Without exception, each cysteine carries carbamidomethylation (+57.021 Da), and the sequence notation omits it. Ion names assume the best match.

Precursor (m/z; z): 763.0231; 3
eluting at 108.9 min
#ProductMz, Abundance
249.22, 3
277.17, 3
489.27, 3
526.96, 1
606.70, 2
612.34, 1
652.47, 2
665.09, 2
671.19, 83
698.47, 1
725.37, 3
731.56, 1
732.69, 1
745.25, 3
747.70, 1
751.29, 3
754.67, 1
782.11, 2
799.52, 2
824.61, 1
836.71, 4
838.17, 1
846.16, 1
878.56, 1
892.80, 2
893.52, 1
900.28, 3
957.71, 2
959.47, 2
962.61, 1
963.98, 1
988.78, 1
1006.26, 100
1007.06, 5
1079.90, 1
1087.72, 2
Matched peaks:
489.27 → y4
799.52 → y6 +FY
836.71 → y13²⁺
1006.26 → y16²⁺ +PEL
671.19 → y16³⁺
725.37 → y17³⁺ +Y
277.17 → b2 +LY
900.28 → b14²⁺
249.22 → a2
Suggested sequence: LYPELPHSDYICFYPMNK
ID confidence: firm, 99%
Modified residues: only the fixed ones
Molecular formula: C107H151N23O29S2
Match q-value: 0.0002
Order taken from the database: P3-L5, P6-C12, F13-Y14, P15-K18

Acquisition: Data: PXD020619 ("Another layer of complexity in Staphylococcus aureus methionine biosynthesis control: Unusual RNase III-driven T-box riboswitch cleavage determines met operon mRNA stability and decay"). The sample analysed here came from Staphylococcus aureus subsp. aureus str. Newman. Sample details: strain: Newman; material: cells; medium: chemically defined medium without methionine; treatment: methionine addition after methionine deprivation; dose: 10 mM methionine; time: 60 min after methionine addition; method: Orbitrap Elite, label-free. Digested with trypsin. For these spectra the fragmentation method was CID. Expect fragment mass errors of up to 0.5 m/z.